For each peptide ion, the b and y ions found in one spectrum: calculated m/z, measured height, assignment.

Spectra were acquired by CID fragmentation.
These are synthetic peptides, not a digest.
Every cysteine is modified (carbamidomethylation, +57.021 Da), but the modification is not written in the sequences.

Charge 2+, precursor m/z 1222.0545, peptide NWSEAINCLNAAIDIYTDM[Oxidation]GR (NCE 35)
379.176 4 y3
494.203 4 y4
517.204 1 b4
585.777 1 y10 2+
588.241 6 b5
595.250 23 y5
701.325 10 b6
734.859 1 y13 2+
758.314 72 y6
815.368 3 b7
871.398 26 y7
928.438 4 y16 2+
963.956 1 y17 2+
975.399 7 b8
986.425 100 y8
1028.477 4 y18 2+
1071.993 15 y19 2+
1088.483 13 b9
1099.509 39 y9
1165.033 7 y20 2+
1170.546 63 y10
1202.526 9 b10
1241.583 28 y11
1273.563 18 b11
1344.600 14 b12
1355.626 38 y12
1457.684 23 b13
1468.710 16 y13
1572.711 10 b14
1628.741 19 y14
1685.795 28 b15
1742.784 36 y15
1848.859 8 b16
1855.868 9 y16
1926.905 6 y17
1949.906 2 b17

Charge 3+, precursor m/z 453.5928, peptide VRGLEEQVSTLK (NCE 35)
147.113 5 y1
256.177 4 b2
260.197 8 y2
274.176 9 y5 2+
278.166 12 b5 2+
338.205 18 y6 2+
342.687 30 b6 2+
361.245 9 y3
402.727 14 y7 2+
406.717 100 b7 2+
426.282 14 b4
448.277 40 y4
456.251 2 b8 2+
467.248 2 y8 2+
499.767 10 b9 2+
547.345 84 y5
550.291 12 b10 2+
552.301 3 y10 2+
555.325 32 b5
606.833 4 b11 2+
675.404 29 y6
684.367 16 b6
804.446 6 y7
812.426 18 b7

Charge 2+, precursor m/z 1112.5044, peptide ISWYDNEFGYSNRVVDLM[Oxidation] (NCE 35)
394.164 16 y3
493.233 10 y4
550.266 1 b4
585.285 2 y10 2+
592.301 7 y5
665.293 12 b5
723.340 1 y12 2+
748.402 31 y6
779.336 12 b6
780.362 4 y13 2+
837.875 7 y14 2+
862.445 29 y7
866.392 9 b14 2+
908.378 33 b7
915.926 12 b15 2+
919.407 19 y15 2+
949.477 100 y8
973.439 77 b16 2+
1012.446 87 y16 2+
1029.981 79 b17 2+
1055.447 32 b8
1169.562 76 y10
1275.532 25 b10
1316.630 55 y11
1362.564 6 b11
1445.673 14 y12
1476.607 4 b12
1559.716 23 y13
1632.708 9 b13
1674.743 16 y14
1731.776 22 b14
1830.845 69 b15
1837.806 4 y15
1945.871 19 b16

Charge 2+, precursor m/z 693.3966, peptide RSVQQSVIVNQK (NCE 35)
244.140 2 b2
275.171 7 y2
343.209 4 b3
389.214 29 y3
393.217 2 b7 2+
449.759 6 b8 2+
471.267 16 b4
488.283 30 y4
499.293 3 b9 2+
556.315 2 b10 2+
571.830 3 y10 2+
599.326 11 b5
601.367 23 y5
620.344 16 b11 2+
686.358 8 b6
700.435 2 y6
785.426 61 b7
787.467 7 y7
898.510 99 b8
915.526 2 y8
997.579 100 b9
1043.584 1 y9
1111.622 41 b10
1229.685 2 y11
1239.680 19 b11

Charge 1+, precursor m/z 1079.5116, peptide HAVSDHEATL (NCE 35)
510.231 15 b5
570.288 29 y5
647.290 41 b6
772.347 10 y7
776.332 79 b7
847.369 100 b8
871.416 48 y8
942.453 5 y9
948.417 61 b9

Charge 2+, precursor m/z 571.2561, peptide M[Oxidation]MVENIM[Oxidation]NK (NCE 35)
261.156 23 y2
279.083 27 b2
318.163 8 y5 2+
378.152 19 b3
408.191 27 y3
432.218 8 y7 2+
507.194 23 b4
521.275 35 y4
621.237 12 b5
635.318 23 y5
734.321 19 b6
764.361 50 y6
863.429 100 y7
881.357 31 b7
994.470 15 y8
995.399 12 b8

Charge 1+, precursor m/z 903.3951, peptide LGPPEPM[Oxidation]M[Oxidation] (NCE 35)
410.141 29 y3
494.261 3 b5
636.237 4 y5
733.290 100 y6
738.349 10 b7
790.311 4 y7

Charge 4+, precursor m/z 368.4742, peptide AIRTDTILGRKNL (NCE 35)
185.128 4 b2
271.848 1 y7 3+
279.156 3 b5 2+
294.185 3 y5 2+
305.531 2 y8 3+
329.680 3 b6 2+
341.230 3 b3
350.727 33 y6 2+
407.269 9 y7 2+
429.589 100 y11 3+
442.277 1 b4
447.265 5 b12 3+
457.793 24 y8 2+
467.284 44 y12 3+
515.306 2 y9 2+
557.304 2 b5
587.362 2 y5
658.352 2 b6

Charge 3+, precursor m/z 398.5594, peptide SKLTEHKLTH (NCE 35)
129.066 22 y2 2+
156.077 14 y1
185.608 1 y3 2+
215.637 2 b4 2+
216.134 16 b2
249.655 2 y4 2+
257.124 3 y2
318.185 51 y5 2+
329.218 4 b3
348.687 7 b6 2+
370.208 14 y3
382.706 11 y6 2+
412.735 6 b7 2+
430.266 1 b4
433.230 26 y7 2+
469.277 4 b8 2+
489.772 100 y8 2+
498.303 12 y4
519.801 13 b9 2+
553.819 3 y9 2+
559.309 10 b5
635.362 3 y5
696.367 1 b6
824.462 1 b7